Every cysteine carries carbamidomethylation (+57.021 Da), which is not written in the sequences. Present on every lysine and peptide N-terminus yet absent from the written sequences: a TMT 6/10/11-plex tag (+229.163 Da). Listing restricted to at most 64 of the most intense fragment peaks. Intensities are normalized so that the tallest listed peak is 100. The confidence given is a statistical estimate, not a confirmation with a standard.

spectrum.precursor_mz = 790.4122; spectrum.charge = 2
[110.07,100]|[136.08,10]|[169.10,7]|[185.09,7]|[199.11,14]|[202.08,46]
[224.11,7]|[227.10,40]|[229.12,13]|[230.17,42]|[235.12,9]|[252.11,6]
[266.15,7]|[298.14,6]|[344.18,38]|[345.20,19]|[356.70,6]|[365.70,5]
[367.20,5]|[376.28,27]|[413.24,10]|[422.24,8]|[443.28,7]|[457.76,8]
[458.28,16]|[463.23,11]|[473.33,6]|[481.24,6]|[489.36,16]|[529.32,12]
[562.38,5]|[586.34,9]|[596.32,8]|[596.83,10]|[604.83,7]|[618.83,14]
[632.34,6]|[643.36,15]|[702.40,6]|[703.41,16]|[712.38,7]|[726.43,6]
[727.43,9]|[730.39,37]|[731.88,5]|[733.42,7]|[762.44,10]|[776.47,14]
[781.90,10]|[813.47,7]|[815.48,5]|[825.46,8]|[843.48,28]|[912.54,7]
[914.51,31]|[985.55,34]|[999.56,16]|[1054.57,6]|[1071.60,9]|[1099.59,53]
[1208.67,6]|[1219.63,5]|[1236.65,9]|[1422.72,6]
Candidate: DIANSIAANHPEV [good, 90%]
Formula: C65[13C]4H111N18[15N]O23; Mass error: -6.7 ppm; Intensity explained: 65%; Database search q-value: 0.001; Neutral mass: 1578.810 Da; Peptide ends: one end was not made by the enzyme; Residues the ladder does not order: P11-E12
What each peak is: 110.07 [imm. H]; 199.11 [int(PE-CO)]; 224.11 [int(NH-CO)]; 227.10 [int(PE)]; 229.12 [y2-H2O]; 230.17 [whole tag]; 235.12 [int(HP)]; 252.11 [int(NH)]; 344.18 [y3]; 345.20 [b1]; 458.28 [b2]; 463.23 [y4-H2O]; 481.24 [y4]; 529.32 [b3]; 618.83 [b10(2+)]; 643.36 [b4]; 702.40 [a5]; 712.38 [b5-H2O]; 730.39 [b5]; 731.88 [b12(2+)]; 781.90 [prec-NH3(2+)]; 815.48 [a6]; 825.46 [b6-H2O]; 843.48 [b6]; 914.51 [b7]; 985.55 [b8]; 1071.60 [a9]; 1099.59 [b9]; 1208.67 [a10]; 1219.63 [b10-NH3]; 1236.65 [b10]

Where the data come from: Sample from Chryseobacterium sp. P567. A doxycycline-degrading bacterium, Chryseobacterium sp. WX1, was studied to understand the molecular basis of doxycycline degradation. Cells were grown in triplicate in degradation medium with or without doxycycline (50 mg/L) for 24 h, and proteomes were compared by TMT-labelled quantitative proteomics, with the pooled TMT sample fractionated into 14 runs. Sample conditions: strain: WX1; material: cells; time: 24 h; medium: doxycycline degradation medium. Enzymatic digestion was performed using trypsin. Fragmentation: HCD; instrument: Orbitrap Exploris 480.